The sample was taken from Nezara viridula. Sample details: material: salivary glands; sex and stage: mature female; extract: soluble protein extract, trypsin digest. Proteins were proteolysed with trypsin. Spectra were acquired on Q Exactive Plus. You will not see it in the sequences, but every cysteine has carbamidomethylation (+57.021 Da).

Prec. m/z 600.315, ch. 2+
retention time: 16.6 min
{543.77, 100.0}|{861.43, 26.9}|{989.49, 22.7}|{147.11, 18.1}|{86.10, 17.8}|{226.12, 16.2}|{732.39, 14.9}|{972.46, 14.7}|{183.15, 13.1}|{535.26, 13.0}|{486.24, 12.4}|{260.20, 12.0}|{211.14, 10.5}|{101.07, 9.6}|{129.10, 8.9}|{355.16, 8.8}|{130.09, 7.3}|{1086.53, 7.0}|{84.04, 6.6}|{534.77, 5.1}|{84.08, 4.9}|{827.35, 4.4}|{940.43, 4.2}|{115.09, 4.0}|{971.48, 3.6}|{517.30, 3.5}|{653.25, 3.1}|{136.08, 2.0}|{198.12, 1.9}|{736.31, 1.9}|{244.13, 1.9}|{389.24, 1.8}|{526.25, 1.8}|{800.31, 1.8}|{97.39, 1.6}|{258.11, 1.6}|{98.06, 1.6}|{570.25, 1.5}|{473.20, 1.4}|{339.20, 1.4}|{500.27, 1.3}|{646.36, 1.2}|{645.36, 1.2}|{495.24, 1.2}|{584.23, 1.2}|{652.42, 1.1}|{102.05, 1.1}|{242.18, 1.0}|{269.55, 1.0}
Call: LPQESQQELK, very strong
Formula: C51H86N14O19 | From protein: Alpha-mannosidase (NEZAVI_LOCUS5631, A0A9P0EF50) | Protein positions: 637-646 | Observed mass: 1198.615 Da | Residues the ladder does not order: none
Annotation:
{543.77, 100.0} [y9(2+)]|{861.43, 26.9} [y7]|{989.49, 22.7} [y8]|{147.11, 18.1} [y1]|{86.10, 17.8} [imm. L/I]|{226.12, 16.2} [PQ internal]|{732.39, 14.9} [y6]|{972.46, 14.7} [y8-NH3]|{183.15, 13.1} [a2]|{535.26, 13.0} [y9-NH3(2+)]|{486.24, 12.4} [y8-H2O(2+)]|{260.20, 12.0} [y2]|{211.14, 10.5} [b2]|{101.07, 9.6} [imm. Q]|{129.10, 8.9} [y1-H2O]|{355.16, 8.8} [PQE internal]|{130.09, 7.3} [y1-NH3]|{1086.53, 7.0} [y9]|{84.04, 6.6} [imm. E-H2O]|{534.77, 5.1} [y9-H2O(2+)]|{84.08, 4.9} [imm. K-NH3]|{827.35, 4.4} [unknown]|{940.43, 4.2} [b8]|{115.09, 4.0} [unknown]|{971.48, 3.6} [y8-H2O]|{517.30, 3.5} [y4]|{653.25, 3.1} [unknown]|{136.08, 2.0} [unknown]|{198.12, 1.9} [PQ-CO internal]|{736.31, 1.9} [unknown]|{244.13, 1.9} [unknown]|{389.24, 1.8} [y3]|{526.25, 1.8} [unknown]|{800.31, 1.8} [unknown]|{97.39, 1.6} [unknown]|{258.11, 1.6} [QE internal]|{98.06, 1.6} [unknown]|{570.25, 1.5} [PQESQ internal]|{473.20, 1.4} [QESQ internal]|{339.20, 1.4} [b3]|{500.27, 1.3} [y4-NH3]|{646.36, 1.2} [unknown]|{645.36, 1.2} [y5]|{495.24, 1.2} [y8(2+)]|{584.23, 1.2} [unknown]|{652.42, 1.1} [unknown]|{102.05, 1.1} [imm. E]|{242.18, 1.0} [y2-H2O]|{269.55, 1.0} [unknown]